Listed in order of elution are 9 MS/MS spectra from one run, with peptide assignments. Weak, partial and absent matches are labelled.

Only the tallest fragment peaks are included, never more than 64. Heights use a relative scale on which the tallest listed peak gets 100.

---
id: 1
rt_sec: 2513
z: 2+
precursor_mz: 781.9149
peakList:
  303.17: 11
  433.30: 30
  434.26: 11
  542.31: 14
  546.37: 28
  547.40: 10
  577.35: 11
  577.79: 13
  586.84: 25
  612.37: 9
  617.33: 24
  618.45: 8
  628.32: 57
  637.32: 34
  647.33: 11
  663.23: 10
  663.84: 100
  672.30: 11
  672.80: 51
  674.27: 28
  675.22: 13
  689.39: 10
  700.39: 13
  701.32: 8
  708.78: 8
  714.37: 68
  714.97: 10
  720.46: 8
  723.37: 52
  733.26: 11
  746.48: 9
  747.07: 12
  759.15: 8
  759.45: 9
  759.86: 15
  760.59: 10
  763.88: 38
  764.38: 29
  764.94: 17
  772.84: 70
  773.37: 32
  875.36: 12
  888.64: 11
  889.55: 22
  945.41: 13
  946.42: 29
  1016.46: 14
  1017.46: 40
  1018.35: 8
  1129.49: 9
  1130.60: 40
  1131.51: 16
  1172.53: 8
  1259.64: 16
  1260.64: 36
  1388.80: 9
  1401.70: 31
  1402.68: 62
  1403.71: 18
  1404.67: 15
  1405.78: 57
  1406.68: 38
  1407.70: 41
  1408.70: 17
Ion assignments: y2 at 303.17 | y8 at 875.36 | y9 at 946.42 | y10 at 1017.46 | y11 at 1130.60 | b1 at 433.30 | b2 at 546.37 | b3 at 617.33 | b5 at 759.45 | b6 at 888.64 | b7 at 945.41 | b8 at 1016.46 | b10 at 1260.64 | b11 at 1388.80 | precursor-H2O++ at 772.84 | b1 M+1 at 434.26 | b2 M+1 at 547.40 | b3 M+1 at 618.45 | y10 M+1 at 1018.35
Assignment: [TMTpro]-QLAAAEGAN[Deamidated]EQR
Probability: 70%
Other possibilities: [TMTpro]-Q[Deamidated]LAAAEGANEQR (20%)
Neutral mass: 1561.815 Da

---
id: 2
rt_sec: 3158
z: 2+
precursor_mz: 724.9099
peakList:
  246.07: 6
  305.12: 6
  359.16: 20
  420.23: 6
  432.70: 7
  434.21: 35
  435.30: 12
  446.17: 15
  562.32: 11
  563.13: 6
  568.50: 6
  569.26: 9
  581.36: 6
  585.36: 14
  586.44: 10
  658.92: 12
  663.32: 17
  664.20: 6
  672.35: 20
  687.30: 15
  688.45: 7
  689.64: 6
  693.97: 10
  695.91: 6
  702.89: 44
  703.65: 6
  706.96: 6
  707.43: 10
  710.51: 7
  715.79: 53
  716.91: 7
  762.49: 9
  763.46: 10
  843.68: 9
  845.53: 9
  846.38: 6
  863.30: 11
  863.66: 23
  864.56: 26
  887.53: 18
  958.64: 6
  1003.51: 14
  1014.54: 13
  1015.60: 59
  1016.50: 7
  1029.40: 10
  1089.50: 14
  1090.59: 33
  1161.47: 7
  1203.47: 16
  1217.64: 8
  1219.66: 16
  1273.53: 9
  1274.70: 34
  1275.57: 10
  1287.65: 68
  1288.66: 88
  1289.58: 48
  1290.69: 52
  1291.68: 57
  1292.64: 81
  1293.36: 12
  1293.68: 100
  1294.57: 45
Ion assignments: y3 at 359.16 | y5 at 585.36 | y10 at 1014.54 | b1 at 434.21 | b3 at 562.32 | b4 at 663.32 | b5 at 762.49 | b6 at 863.30 | b8 at 1089.50 | b10 at 1273.53 | b6-H2O at 845.53 | precursor-H2O++ at 715.79 | b1 M+1 at 435.30 | b4 M+1 at 664.20 | b6-H2O M+1 at 846.38
Assignment: [TMTpro]-EGATVTPEALR as its M+1 isotope
Probability: 80%
Other possibilities: none of these (20%)
Neutral mass: 1447.805 Da (M+1 peak)

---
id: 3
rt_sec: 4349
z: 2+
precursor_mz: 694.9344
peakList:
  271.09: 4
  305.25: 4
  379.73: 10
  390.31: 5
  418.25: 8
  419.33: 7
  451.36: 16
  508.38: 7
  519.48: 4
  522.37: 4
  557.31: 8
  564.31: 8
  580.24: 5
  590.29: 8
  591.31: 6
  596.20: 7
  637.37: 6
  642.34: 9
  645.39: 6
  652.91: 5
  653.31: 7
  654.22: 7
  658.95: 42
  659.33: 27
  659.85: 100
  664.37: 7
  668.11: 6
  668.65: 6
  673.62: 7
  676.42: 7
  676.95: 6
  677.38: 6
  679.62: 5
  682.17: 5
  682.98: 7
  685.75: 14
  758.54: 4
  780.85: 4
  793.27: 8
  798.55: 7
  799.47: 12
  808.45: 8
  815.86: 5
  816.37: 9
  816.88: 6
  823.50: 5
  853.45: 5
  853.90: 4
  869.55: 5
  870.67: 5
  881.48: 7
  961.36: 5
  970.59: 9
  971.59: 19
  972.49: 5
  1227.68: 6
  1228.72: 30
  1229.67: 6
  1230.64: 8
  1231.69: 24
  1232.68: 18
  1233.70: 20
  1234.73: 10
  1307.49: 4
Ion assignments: y9 at 869.55 | y10 at 970.59 | b1 at 418.25 | b2 at 519.48 | b3 at 590.29 | b5 at 758.54 | a1 at 390.31 | a4 at 659.33
Assignment: [TMTpro]-LTAPAGLIATR as its M+1 isotope
Probability: 60%
Other possibilities: none of these (40%)
Neutral mass: 1387.854 Da (M+1 peak)

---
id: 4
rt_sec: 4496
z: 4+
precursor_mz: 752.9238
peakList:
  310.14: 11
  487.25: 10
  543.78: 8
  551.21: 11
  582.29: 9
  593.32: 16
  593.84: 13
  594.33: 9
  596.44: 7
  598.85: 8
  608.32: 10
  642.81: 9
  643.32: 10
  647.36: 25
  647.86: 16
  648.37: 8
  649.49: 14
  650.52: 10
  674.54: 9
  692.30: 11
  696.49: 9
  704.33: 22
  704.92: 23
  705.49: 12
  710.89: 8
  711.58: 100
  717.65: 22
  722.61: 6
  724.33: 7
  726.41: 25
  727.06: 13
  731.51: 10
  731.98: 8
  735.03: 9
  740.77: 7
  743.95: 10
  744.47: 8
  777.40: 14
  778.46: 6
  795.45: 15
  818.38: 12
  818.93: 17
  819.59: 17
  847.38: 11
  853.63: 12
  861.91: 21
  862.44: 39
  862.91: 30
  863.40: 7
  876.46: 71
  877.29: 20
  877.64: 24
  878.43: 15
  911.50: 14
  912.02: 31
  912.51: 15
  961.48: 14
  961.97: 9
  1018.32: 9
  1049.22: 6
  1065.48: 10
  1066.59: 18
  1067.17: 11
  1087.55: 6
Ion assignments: y3 at 704.33 | y4 at 818.38 | y8++ at 598.85 | y12++ at 818.93 | y13++ at 862.44 | y14++ at 912.02 | y15++ at 961.48 | y16++ at 1018.32 | y17++ at 1066.59 | y17+++ at 711.58 | y18+++ at 744.47 | b2 at 551.21 | b4 at 777.40 | b5 at 876.46 | b7++ at 543.78 | b4 M+1 at 778.46 | b5 M+1 at 877.29
Assignment: [TMTpro]-MDPEVPLVVSEVN[Deamidated]PHAVANRPK[TMTpro] as its M+1 isotope
Probability: 55%
Other possibilities: [TMTpro]-MDPEVPLVVSEVNPHAVAN[Deamidated]RPK[TMTpro] as its M+1 isotope (20%); [TMTpro]-MDPEVPLVVSEVNPHAVANRPK[TMTpro] as its M+2 isotope (15%)
The 1 Da shift has two readings: isotope or deamidation.
Neutral mass: 3007.666 Da (M+1 peak)

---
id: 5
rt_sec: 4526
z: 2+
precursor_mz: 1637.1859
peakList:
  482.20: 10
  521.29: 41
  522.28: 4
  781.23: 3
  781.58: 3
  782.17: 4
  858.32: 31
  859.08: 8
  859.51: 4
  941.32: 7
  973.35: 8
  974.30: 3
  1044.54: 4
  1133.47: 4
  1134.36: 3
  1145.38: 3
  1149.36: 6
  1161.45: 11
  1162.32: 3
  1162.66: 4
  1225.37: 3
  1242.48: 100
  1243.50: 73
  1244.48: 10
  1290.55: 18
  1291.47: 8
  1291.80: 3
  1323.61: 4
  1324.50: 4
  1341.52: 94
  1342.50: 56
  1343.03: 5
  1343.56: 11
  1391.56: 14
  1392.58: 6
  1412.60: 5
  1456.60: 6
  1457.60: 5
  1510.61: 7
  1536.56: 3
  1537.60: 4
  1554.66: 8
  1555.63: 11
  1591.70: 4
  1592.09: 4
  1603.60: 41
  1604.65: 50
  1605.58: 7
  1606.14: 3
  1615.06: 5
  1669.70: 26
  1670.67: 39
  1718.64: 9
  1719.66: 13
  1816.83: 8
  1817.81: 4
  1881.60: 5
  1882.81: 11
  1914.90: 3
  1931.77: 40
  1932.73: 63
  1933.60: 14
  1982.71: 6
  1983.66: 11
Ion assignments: y4 at 482.20 | y7 at 858.32 | y8 at 973.35 | y9 at 1044.54 | y10 at 1145.38 | y11 at 1242.48 | y12 at 1341.52 | y13 at 1456.60 | y14 at 1603.60 | y15 at 1718.64 | y16 at 1881.60 | y17 at 1982.71 | b2 at 521.29 | b4 at 781.23 | b7 at 1161.45 | b8 at 1290.55 | b9 at 1391.56 | b10 at 1554.66 | b11 at 1669.70 | b12 at 1816.83 | b13 at 1931.77 | y11-NH3 at 1225.37 | y12-H2O at 1323.61 | y12-NH3 at 1324.50 | b10-H2O at 1536.56 | b10-NH3 at 1537.60 | a7 at 1133.47 | b2 M+1 at 522.28 | y8 M+1 at 974.30 | b7 M+1 at 1162.32 | y11 M+1 at 1243.50 | b8 M+1 at 1291.47 | y12 M+1 at 1342.50 | b9 M+1 at 1392.58 | y13 M+1 at 1457.60 | y14 M+1 at 1604.65 | b12 M+1 at 1817.81
Assignment: [TMTpro]-TDPYC[Carbamidomethyl]GYETYDFDVPTADTC[Carbamidomethyl]DSYGR as its M+1 isotope
Probability: 99%
Other possibilities: none close
Cleavages seen: 15 of 24
Neutral mass: 3272.357 Da (M+1 peak)
Order taken from the database: T1-D2, P3-Y4, C5-Y7, T19-D21, S22-R25

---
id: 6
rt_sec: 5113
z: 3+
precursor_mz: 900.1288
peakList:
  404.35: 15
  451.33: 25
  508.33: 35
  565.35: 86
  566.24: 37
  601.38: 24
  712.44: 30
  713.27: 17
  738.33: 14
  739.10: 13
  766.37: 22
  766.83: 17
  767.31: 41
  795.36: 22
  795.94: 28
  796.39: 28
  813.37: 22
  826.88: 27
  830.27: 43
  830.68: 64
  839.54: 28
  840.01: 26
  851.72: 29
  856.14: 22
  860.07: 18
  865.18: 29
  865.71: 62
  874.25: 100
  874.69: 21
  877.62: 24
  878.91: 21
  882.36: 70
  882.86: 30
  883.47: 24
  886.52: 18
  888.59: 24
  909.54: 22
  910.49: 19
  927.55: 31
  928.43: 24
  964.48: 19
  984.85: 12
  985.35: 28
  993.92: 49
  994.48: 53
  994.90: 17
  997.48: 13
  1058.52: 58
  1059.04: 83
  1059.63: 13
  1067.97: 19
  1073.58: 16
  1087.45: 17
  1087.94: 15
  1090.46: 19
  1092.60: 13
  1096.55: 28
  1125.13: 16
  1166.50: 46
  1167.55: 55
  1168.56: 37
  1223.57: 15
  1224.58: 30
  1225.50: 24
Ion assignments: y1 at 451.33 | y2 at 508.33 | y3 at 565.35 | y4 at 712.44 | y5 at 813.37 | y6 at 927.55 | y7 at 1090.46 | y12++ at 766.37 | y14++ at 851.72 | b8 at 1166.50 | b9 at 1223.57 | b16++ at 993.92 | y6-H2O at 909.54 | y7-NH3 at 1073.58 | y3 M+1 at 566.24 | y4 M+1 at 713.27
Assignment: [TMTpro]-DLC[Carbamidomethyl]DSTGLGPSSLYNTFGGK[TMTpro] as its M+1 isotope
Probability: 99%
Other possibilities: none close
Cleavages seen: 10 of 19
Neutral mass: 2697.365 Da (M+1 peak)
Order taken from the database: D1-T6, G7-L8, P10-L13

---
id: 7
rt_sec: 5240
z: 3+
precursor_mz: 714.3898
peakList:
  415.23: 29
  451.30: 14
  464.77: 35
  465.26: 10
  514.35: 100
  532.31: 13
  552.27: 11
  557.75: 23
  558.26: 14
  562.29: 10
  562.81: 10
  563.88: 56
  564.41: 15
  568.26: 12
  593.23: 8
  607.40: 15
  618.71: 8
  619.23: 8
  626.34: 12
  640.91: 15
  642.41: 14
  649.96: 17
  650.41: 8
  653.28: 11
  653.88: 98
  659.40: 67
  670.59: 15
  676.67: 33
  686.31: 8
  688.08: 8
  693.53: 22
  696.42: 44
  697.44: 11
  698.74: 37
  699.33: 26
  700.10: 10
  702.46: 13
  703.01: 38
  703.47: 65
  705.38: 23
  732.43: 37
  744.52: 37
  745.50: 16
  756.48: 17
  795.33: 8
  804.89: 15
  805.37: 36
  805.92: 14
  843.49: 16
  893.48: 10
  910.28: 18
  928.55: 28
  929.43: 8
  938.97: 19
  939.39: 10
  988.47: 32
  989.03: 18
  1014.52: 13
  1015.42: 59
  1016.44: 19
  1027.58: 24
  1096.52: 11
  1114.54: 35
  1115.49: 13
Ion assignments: y3 at 451.30 | y4 at 552.27 | y5 at 699.33 | y6 at 756.48 | y7 at 843.49 | y9 at 1015.42 | y10 at 1114.54 | y10++ at 557.75 | y11++ at 607.40 | y13++ at 705.38 | b5 at 732.43 | b7 at 928.55 | b8 at 1027.58 | b9++ at 563.88 | b11++ at 649.96 | b12++ at 693.53 | b14++ at 795.33 | b16-H2O++ at 893.48 | b2-H2O or b6++ at 415.23 | b7 M+1 at 929.43 | y9 M+1 at 1016.44 | y10 M+1 at 1115.49
Assignment: [TMTpro]-AGALDPVVVN[Deamidated]GSGFTLYR
Probability: 95%
Other possibilities: none close
Cleavages seen: 9 of 17
Neutral mass: 2140.148 Da
Order taken from the database: A1-D5, P6-V7, N10-G11, L16-R18

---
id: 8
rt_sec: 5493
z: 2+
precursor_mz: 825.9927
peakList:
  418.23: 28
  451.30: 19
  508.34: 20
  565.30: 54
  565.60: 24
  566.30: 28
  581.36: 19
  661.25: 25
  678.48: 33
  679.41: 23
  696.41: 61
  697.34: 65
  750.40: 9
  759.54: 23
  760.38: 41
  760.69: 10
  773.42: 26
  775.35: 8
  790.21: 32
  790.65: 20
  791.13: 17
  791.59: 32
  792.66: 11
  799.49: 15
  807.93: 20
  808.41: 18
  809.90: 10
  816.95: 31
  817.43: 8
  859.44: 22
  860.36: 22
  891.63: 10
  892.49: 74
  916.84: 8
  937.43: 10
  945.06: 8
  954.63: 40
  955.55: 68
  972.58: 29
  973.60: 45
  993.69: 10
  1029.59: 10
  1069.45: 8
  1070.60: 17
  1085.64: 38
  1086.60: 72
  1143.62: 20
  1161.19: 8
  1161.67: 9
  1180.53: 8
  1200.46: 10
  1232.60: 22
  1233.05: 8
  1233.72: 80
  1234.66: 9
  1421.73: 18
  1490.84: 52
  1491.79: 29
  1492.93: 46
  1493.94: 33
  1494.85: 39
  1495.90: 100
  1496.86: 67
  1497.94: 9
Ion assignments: y1 at 451.30 | y2 at 508.34 | y3 at 565.30 | y4 at 678.48 | y5 at 791.59 | y6 at 954.63 | y8 at 1232.60 | b1 at 418.23 | b2 at 581.36 | b3 at 696.41 | b4 at 859.44 | b5 at 972.58 | b6 at 1085.64 | y5 M+1 at 792.66
Assignment: [TMTpro]-IYDYLLGGK[TMTpro] as its M+1 isotope
Probability: 99%
Other possibilities: none close
Cleavages seen: 8 of 8
Neutral mass: 1649.971 Da (M+1 peak)
Order taken from the database: none

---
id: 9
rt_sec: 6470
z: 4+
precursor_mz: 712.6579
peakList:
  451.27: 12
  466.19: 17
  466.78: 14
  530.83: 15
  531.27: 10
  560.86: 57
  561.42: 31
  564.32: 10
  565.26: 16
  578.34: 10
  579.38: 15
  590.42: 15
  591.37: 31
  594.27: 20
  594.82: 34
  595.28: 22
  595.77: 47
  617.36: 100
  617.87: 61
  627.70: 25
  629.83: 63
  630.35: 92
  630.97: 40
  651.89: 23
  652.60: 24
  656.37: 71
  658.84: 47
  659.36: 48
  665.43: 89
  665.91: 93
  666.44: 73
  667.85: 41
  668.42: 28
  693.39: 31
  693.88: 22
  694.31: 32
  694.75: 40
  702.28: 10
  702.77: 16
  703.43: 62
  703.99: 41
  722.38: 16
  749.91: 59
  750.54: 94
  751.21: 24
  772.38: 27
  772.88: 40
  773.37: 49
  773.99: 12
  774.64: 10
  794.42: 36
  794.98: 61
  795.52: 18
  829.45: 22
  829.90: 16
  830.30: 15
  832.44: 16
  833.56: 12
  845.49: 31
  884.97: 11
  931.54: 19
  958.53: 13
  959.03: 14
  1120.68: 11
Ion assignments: y7 at 751.21 | y12++ at 630.35 | y13++ at 665.43 | y14++ at 722.38 | y15++ at 772.88 | y18++ at 958.53 | b4 at 703.43 | b5 at 832.44 | b6 at 931.54 | b12++ at 794.42 | b13++ at 829.90
Assignment: [TMTpro]-IGLDEVEELTLAAPLLLPEHGGVR as its M+2 isotope
Probability: 90%
Other possibilities: none close
Cleavages seen: 9 of 23
Neutral mass: 2846.602 Da (M+2 peak)
Order taken from the database: I1-D4, E7-L9, P14-L17, P18-R24

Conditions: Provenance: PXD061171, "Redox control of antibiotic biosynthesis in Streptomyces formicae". Species sampled: Streptomyces formicae. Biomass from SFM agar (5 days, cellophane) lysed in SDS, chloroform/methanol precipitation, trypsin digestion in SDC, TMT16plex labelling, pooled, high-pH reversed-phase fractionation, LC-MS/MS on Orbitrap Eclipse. Sample details: material: whole-cell biomass; medium: SFM agar; time: 5 days growth. The proteins had been digested by trypsin. Peptides were fragmented with CID and the spectra were recorded on Orbitrap Eclipse. Expect fragment mass errors of up to 0.5 m/z.